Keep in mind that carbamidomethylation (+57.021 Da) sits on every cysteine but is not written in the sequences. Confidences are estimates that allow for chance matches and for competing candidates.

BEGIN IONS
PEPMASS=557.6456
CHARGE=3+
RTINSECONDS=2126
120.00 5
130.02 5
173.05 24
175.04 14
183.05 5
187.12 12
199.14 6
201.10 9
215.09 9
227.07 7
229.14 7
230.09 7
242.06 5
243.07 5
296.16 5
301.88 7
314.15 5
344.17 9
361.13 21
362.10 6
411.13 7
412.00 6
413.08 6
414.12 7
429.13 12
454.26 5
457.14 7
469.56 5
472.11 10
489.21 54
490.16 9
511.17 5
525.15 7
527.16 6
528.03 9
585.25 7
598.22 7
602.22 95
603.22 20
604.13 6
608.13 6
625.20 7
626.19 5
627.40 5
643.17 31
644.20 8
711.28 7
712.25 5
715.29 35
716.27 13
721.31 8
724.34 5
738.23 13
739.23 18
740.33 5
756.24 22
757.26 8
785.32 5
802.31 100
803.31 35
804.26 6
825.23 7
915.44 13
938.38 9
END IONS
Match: LTQNADLLSLLQWR (firm)
Mods: none; Formula: C75H123N21O22; Error: -0.1 ppm; Explained intensity: 73%; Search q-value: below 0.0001; Organism: Drosophila melanogaster
Peak labels:
175.04,y1
187.12,a2
215.09,b2
361.13,y2
362.10,y2+i
429.13,a4
457.14,b4
472.11,y3-NH3
489.21,y3
490.16,y3+i
511.17,b5-NH3
528.03,b5
585.25,y4-NH3
602.22,y4
603.22,y4+i
625.20,b6-H2O
643.17,b6
644.20,b6+i
715.29,y5
716.27,y5+i
738.23,b7-H2O
739.23,b7-NH3
740.33,b7-NH3+i
756.24,b7
757.26,b7+i
785.32,y6-NH3
802.31,y6
803.31,y6+i
915.44,y7
938.38,b9-H2O

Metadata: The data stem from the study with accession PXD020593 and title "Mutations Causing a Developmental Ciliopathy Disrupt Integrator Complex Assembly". The study covers Drosophila melanogaster and Homo sapiens. Enzyme used for proteolysis: trypsin. Mass spectrometer used: Orbitrap Fusion. Fragment m/z values are accurate only to about 0.5.